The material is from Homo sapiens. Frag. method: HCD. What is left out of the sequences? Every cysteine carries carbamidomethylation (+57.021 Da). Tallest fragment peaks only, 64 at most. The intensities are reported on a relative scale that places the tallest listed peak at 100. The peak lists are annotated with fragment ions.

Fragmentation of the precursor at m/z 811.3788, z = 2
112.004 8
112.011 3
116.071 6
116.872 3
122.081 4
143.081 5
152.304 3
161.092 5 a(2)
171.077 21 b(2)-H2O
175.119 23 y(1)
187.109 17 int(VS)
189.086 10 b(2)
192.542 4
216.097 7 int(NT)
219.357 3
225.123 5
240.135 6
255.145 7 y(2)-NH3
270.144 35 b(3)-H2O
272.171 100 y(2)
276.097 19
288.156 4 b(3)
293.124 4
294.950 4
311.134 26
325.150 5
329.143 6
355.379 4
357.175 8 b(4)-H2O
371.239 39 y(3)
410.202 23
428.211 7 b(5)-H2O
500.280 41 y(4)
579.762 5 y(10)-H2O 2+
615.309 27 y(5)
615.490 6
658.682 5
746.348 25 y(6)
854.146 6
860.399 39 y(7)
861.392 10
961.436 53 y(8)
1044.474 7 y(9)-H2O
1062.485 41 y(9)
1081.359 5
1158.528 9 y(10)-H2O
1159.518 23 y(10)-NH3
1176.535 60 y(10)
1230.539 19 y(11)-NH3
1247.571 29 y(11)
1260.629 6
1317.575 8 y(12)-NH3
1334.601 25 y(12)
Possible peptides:
  STVSANTTNMDEVPR (0.99)
Formula: C64H108N20O27S
Mass error: +1.0 ppm
Backbone bonds with an ion: 13 of 14
Protein: Low density lipoprotein receptor adapter protein 1 (LDLRAP1, Q5SW96)
Residues: 224-238
Organism: Homo sapiens